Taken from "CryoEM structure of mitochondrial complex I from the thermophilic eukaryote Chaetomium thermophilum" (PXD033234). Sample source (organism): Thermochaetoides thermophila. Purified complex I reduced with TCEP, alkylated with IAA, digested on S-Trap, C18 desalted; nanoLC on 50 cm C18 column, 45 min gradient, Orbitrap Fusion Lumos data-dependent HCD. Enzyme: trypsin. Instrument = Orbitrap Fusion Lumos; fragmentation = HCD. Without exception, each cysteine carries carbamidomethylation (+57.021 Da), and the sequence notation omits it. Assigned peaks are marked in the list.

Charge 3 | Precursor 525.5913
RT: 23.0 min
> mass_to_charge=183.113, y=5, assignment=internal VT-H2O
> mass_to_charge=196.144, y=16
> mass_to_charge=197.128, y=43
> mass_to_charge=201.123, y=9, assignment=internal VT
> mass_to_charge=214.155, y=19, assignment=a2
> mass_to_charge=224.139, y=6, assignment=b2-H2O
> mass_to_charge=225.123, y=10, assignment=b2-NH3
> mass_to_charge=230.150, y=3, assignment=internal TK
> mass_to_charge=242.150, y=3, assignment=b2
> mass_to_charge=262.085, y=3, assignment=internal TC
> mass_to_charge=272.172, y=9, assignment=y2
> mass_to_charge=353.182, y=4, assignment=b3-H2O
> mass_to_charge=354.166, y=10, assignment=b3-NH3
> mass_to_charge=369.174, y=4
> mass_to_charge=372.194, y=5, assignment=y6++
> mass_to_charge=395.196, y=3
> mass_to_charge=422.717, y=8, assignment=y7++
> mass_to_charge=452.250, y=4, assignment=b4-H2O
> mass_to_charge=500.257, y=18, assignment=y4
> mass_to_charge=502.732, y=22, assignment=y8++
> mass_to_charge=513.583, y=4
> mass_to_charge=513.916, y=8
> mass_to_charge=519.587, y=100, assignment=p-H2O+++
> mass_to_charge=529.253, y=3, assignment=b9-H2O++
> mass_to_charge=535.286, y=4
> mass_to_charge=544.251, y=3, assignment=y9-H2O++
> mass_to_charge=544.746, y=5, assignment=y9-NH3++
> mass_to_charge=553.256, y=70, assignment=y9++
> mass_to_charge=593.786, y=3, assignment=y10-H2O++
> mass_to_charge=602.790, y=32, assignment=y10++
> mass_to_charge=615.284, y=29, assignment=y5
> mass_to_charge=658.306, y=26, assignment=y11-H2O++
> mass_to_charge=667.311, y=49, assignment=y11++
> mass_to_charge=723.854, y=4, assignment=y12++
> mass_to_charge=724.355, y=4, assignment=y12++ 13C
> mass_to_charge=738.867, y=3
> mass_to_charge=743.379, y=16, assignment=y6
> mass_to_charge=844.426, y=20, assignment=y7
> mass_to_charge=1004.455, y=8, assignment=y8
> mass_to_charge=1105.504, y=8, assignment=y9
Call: QIEVTCTKDNNPR
Confidence: 0.99
Next best: none
Formula: C63H107N21O24S | Monoisotopic mass: 1573.7519 Da | Stretches of unproven order: P12-R13